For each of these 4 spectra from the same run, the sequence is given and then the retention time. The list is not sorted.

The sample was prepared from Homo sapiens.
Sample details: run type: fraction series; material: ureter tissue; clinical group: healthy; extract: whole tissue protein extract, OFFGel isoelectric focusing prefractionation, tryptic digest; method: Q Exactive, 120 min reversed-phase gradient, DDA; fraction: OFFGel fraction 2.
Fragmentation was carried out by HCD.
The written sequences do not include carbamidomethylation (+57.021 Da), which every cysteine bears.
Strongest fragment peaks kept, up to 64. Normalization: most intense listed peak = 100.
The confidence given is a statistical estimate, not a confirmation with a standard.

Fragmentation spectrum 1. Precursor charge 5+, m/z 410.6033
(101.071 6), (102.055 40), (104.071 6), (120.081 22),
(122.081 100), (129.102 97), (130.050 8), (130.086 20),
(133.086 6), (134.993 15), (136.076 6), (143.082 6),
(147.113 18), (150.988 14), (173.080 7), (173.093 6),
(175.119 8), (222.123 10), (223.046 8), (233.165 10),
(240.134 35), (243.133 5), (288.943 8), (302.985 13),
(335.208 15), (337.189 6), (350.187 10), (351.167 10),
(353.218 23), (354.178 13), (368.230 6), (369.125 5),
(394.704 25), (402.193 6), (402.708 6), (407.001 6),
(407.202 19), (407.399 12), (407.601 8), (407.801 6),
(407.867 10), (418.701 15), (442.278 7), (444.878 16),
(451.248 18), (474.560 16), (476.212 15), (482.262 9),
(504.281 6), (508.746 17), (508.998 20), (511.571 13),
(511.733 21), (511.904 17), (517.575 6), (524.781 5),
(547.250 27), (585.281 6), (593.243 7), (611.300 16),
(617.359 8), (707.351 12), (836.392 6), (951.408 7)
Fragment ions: y1 147.113 | y6 707.351 | y6^2 354.178 | y7 836.392 | y7^2 418.701 | y8^2 476.212 | y9^2 511.733 | y10^2 547.250 | y11^2 611.300 | y11^3 407.867 | y13^3 474.560 | y14^3 517.575 | b6^2 350.187 | y1-H2O 129.102 | y1-NH3 130.086 | b2-NH3 240.134 | b2-H2O^2 120.081 | b3-NH3 353.218 | b4-NH3 482.262 | a1 101.071 | prec-H2O^5 407.001 | prec-NH3^5 407.202 | E immonium 102.055 | prec-NH3^5+i 407.399 | prec-NH3^5+2i 407.601 | prec-NH3^5+3i 407.801
Proposed peptide: QKLEEAEKAADESERGMK [near certain]
tR = 28.1 min

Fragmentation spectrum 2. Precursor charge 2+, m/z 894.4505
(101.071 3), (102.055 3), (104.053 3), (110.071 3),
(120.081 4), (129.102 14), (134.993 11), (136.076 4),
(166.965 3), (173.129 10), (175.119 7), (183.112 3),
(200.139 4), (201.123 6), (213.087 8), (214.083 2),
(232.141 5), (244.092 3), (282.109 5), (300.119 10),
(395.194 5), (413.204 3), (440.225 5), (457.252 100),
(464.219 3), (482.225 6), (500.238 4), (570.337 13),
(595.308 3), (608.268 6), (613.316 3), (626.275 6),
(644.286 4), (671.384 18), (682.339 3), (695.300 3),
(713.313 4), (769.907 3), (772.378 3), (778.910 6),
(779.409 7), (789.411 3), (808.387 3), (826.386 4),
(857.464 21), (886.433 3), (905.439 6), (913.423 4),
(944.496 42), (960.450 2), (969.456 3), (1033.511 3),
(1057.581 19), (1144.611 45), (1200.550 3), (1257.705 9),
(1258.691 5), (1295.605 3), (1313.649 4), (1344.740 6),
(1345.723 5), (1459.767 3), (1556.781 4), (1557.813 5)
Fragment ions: y1 175.119 | y2 232.141 | y4 457.252 | y5 570.337 | y6 671.384 | y7 857.464 | y8 944.496 | y9 1057.581 | y10 1144.611 | y11 1257.705 | y12 1344.740 | y13 1459.767 | y14^2 778.910 | b7 644.286 | y4-NH3 440.225 | y14-H2O^2 769.907 | b3-H2O 214.083 | b7-H2O 626.275 | b8-H2O 713.313 | b10-H2O 913.423 | b12-H2O 1200.550 | b13-H2O 1313.649 | internal SL-CO 173.129 | internal SL-H2O 183.112 | internal SL 201.123 | internal PD 213.087 | internal SPD-H2O 282.109 | internal SPD 300.119 | internal PDSL 413.204 | internal PDSLS 500.238 | internal PDSLSL 613.316 | Q immonium 101.071 | y14^2+i 779.409
Proposed peptide: GSSPDSLSLSWTIPQGR [near certain]
tR = 60.9 min

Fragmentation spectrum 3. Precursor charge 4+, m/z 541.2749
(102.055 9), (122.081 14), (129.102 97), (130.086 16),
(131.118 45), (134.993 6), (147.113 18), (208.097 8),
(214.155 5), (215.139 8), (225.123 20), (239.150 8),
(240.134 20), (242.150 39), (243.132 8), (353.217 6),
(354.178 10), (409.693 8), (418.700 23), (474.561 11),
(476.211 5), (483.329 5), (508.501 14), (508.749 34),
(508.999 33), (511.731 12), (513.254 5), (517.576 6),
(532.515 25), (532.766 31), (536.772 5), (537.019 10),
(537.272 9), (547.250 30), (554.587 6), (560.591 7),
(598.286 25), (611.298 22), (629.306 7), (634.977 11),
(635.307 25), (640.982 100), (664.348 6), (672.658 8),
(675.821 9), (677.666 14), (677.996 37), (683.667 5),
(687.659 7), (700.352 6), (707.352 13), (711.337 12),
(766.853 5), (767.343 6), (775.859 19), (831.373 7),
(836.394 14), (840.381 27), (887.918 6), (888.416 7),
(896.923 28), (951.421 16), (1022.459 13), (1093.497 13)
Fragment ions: y1 147.113 | y6 707.352 | y6^2 354.178 | y7 836.394 | y7^2 418.700 | y8 951.421 | y8^2 476.211 | y9 1022.459 | y9^2 511.731 | y10 1093.497 | y10^2 547.250 | y11^2 611.298 | y12^2 675.821 | y13^2 711.337 | y13^3 474.561 | y14^2 775.859 | y14^3 517.576 | y15^2 840.381 | y15^3 560.591 | y16^2 896.923 | y16^3 598.286 | y17^3 640.982 | y18^3 683.667 | b2 242.150 | b4 483.329 | b18^3 672.658 | y1-H2O 129.102 | y1-NH3 130.086 | y7-H2O^2 409.693 | y14-H2O^2 766.853 | y14-NH3^2 767.343 | y15-H2O^2 831.373 | y16-H2O^2 887.918 | y16-NH3^2 888.416 | b2-NH3 225.123 | b3-NH3 353.217 | a2 214.155 | prec-H2O^4 536.772 | prec-NH3^4 537.019 | internal LE-CO 215.139 | internal LE 243.132 | E immonium 102.055 | prec-NH3^4+i 537.272
Proposed peptide: LQKLEEAEKAADESERGMK [near certain]
tR = 34.7 min

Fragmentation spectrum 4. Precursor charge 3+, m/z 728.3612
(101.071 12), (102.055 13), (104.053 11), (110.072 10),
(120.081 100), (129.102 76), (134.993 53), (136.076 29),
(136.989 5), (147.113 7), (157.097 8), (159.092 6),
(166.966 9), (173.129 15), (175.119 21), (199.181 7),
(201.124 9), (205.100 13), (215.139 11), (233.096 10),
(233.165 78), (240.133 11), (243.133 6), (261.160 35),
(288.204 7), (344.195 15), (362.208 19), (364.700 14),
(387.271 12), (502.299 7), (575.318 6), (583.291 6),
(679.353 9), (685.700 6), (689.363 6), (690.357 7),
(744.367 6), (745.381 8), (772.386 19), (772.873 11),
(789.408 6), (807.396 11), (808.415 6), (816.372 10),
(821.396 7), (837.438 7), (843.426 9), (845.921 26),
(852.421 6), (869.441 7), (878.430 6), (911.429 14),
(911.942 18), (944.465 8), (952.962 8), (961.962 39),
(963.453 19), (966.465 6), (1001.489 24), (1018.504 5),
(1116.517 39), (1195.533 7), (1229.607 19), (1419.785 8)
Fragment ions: y1 175.119 | y2 288.204 | y3 387.271 | y4 502.299 | y6^2 364.700 | y7 843.426 | y8 944.465 | y9 1001.489 | y10 1116.517 | y11 1229.607 | y12^2 679.353 | y14^2 772.386 | y15^2 845.921 | y16^2 911.429 | y17^2 961.962 | y18^2 1018.504 | b2 261.160 | b3 362.208 | y17-H2O^2 952.962 | b3-H2O 344.195 | b10-NH3^2 583.291 | a2 233.165 | internal TM-CO 205.100 | internal LT 215.139 | internal TM 233.096 | E immonium 102.055 | M immonium 104.053 | F immonium 120.081
Proposed peptide: FLTMFGEKLN(+0.98)GTDPEDVIR [near certain]
tR = 67.0 min